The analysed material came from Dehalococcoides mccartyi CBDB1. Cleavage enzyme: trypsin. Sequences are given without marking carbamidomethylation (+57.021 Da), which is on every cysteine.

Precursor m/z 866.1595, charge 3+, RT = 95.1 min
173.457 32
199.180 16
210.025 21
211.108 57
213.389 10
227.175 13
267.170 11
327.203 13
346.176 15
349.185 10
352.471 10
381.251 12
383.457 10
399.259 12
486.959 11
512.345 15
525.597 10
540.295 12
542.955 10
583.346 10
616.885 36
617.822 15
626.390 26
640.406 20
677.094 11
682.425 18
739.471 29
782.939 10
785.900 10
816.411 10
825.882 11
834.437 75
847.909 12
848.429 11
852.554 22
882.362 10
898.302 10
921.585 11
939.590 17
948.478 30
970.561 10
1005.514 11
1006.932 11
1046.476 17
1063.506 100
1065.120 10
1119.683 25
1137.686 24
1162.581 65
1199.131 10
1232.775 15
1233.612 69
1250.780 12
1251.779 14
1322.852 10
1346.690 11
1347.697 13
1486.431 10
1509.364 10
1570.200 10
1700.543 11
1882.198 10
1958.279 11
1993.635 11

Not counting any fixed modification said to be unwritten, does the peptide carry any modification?
No, none.

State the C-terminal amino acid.
K, that is, lysine.

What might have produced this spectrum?
ILTALQVISPTLIAVDNPDTNFIK
Reliability: 99%
Not ruled out: nothing close

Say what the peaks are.
| m/z | ion |
|---|---|
| 199.180 | a(2) |
| 227.175 | b(2) |
| 381.251 | b(4)-H2O |
| 399.259 | b(4) |
| 512.345 | b(5) |
| 640.406 | b(6) |
| 739.471 | b(7) |
| 834.437 | y(7) |
| 852.554 | b(8) |
| 921.585 | b(9)-H2O |
| 939.590 | b(9) |
| 948.478 | y(8) |
| 1046.476 | y(9)-NH3 |
| 1063.506 | y(9) |
| 1119.683 | b(11)-H2O |
| 1137.686 | b(11) |
| 1162.581 | y(10) |
| 1232.775 | b(12)-H2O |
| 1233.612 | y(11) |
| 1250.780 | b(12) |
| 1251.779 | b(12)+i |
| 1346.690 | y(12) |
| 1347.697 | y(12)+i |

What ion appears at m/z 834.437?
Ion y(7) is the peak at m/z 834.437: the last 7 residues (PDTNFIK), charge 1+.